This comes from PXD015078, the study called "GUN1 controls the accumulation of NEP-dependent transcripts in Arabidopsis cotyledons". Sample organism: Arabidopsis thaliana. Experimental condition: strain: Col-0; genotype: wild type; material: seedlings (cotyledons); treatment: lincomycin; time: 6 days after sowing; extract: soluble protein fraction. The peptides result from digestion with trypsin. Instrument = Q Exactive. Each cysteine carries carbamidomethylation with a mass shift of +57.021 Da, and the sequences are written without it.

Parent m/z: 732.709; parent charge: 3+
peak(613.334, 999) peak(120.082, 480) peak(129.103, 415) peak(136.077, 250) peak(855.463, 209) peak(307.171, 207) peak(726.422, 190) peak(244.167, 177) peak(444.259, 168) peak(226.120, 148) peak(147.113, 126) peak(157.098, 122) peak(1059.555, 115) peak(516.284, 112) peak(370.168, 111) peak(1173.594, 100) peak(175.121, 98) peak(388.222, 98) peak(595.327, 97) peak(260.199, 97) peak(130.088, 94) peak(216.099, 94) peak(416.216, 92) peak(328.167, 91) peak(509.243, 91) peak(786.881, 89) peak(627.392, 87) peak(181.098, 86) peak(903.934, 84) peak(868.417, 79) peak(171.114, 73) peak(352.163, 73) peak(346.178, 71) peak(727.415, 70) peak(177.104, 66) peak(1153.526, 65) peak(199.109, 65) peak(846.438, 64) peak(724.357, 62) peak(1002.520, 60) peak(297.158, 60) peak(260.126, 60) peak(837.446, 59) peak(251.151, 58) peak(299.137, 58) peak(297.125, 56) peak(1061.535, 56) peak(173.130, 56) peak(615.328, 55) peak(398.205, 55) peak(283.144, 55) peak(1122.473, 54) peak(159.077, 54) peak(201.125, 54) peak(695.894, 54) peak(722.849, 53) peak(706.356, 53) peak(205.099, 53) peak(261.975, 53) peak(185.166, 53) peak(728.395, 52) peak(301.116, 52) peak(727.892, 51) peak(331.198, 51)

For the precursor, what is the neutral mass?
Neutral mass: 2195.105 Da; formula: (m/z − 1.00728) × 3.

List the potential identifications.
GVSATPTFYVNGFELPGAGSPK, probability 0.99

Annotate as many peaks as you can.
y7 613.334
immonium F 120.082
a2 129.103
immonium Y 136.077
y9 855.463
y7++ 307.171
y8 726.422
y2 244.167
b3-H2O 226.120
y1 147.113
b2 157.098
y11 1059.555
y6 516.284
y12 1173.594
y4 388.222
y7-H2O 595.327
y1-NH3 130.088
internal AGS 216.099
b5 416.216
internal PTF-H2O 328.167
internal PTFY 509.243
internal TP-H2O 181.098
internal TP-CO 171.114
internal PTF 346.178
internal GF-CO 177.104
internal TP 199.109
y10 1002.520
b4-H2O 297.158
internal SAT 260.126
y9-H2O 837.446
y21-NH3++ 1061.535
b5-H2O 398.205
internal PGAG 283.144
internal SA 159.077
internal GF 205.099
y3 331.198

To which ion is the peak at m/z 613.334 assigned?
The peak at m/z 613.334 belongs to y7, i.e. the last 7 residues (PGAGSPK), charge 1+.

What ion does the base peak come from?
At m/z 613.334: y7, corresponding to the last 7 residues (PGAGSPK), charge 1+.

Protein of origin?
T20H2.2 protein (T20H2.2, Q9LNU5), residues 178 to 199; it is shared, with other genes numbering 4.

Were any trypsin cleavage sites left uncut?
No, none.